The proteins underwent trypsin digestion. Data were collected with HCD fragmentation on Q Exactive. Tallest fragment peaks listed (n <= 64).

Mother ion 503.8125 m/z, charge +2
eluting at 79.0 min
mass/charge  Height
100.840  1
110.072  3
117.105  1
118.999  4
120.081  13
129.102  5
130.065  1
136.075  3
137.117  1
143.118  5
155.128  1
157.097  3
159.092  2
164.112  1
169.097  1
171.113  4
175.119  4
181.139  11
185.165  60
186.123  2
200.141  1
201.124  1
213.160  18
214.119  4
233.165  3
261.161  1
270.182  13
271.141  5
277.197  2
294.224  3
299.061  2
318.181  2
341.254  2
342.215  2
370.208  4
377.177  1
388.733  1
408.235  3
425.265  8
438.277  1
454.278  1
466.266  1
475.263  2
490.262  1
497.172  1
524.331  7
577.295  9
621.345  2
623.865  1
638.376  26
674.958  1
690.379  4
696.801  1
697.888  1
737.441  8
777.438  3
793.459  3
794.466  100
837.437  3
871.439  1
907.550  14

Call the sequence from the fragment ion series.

The 2+ precursor at m/z 503.8125 corresponds to a neutral mass of 1005.610 Da.

y ladder, read from the C-terminal end, beginning with water plus a proton (19.018):
y1 181.139: +162.121 = R(+6.02)
y2 294.224: +113.085 = L/I
y3 425.265: +131.041 = M
y4 524.331: +99.066 = V
y5 638.376: +114.045 = N
y6 737.441: +99.065 = V
y7 794.466: +57.025 = G
y8 907.550: +113.084 = L/I
Delta (MH+ - last y): 99.07 = V

The b series is read from the N-terminus and starts from a proton (1.007):
b2 213.160: +212.153 = a mass that would fit L/I + V
b3 270.182: +57.022 = G

Matched to VLGVNVMLR[Label:13C(6)], 1005.610 Da calc. Telling L from I takes more than these masses.

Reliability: secure
Fragment annotation: y1 (181.139), y2 (294.224), y3 (425.265), y4 (524.331), y5 (638.376), y6 (737.441), y7 (794.466), y8 (907.550), y8^2 (454.278), b2 (213.160), b3 (270.182), y1-NH3 (164.112), y2-NH3 (277.197), y3-NH3 (408.235), y5-NH3 (621.345), y7-NH3 (777.438), b5-NH3 (466.266), a2 (185.165), GV-CO internal (129.102), LG-CO internal (143.118), GV internal (157.097), LG internal (171.113), VN-CO internal (186.123), VN internal (214.119), GVN internal (271.141), GVNV internal (370.208)